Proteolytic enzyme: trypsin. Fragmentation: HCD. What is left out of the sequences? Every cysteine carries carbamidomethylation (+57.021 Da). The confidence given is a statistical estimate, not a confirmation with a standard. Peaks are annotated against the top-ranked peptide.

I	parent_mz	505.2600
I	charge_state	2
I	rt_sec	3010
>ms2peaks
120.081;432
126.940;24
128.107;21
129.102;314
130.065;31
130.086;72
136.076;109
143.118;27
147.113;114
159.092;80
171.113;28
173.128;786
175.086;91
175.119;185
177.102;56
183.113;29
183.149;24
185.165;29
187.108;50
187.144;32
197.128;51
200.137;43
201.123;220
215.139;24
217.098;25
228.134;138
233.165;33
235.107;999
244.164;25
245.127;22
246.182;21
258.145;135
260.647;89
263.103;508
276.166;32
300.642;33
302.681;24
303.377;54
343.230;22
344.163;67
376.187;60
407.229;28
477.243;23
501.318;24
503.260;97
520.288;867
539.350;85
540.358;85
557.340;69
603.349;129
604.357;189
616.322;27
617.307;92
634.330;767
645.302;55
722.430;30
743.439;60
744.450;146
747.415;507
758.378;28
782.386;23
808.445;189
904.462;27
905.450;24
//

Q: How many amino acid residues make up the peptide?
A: 8 amino acid residues.

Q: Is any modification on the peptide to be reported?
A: None to report.

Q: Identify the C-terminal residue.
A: R = arginine.

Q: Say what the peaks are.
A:
* 175.12 = y1 +R
* 276.17 = y2 +T
* 520.29 = y4 +PF
* 260.65 = y4^2
* 634.33 = y5 +N
* 747.42 = y6 +I
* 263.10 = b2 +DF
* 376.19 = b3 +I
* 503.26 = y4-17
* 616.32 = y5-18
* 617.31 = y5-17
* 235.11 = a2
* 200.14 = int(IN-28)
* 228.13 = int(IN)
* 245.13 = int(PF)
* 120.08 = immonium F

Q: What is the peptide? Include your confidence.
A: DFINPFTR
Estimated probability: 98%
Other candidates: -

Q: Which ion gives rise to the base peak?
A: Ion: a2. m/z: 235.107. Corresponds to the first 2 residues (DF), charge 1+, minus CO.

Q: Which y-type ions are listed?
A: y1, y2, y4, y5 and y6.

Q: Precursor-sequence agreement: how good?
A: Error in ppm: +2.5 (calculated m/z 505.2587).

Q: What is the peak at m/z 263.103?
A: The peak at m/z 263.103 belongs to b2, i.e. the first 2 residues (DF), charge 1+.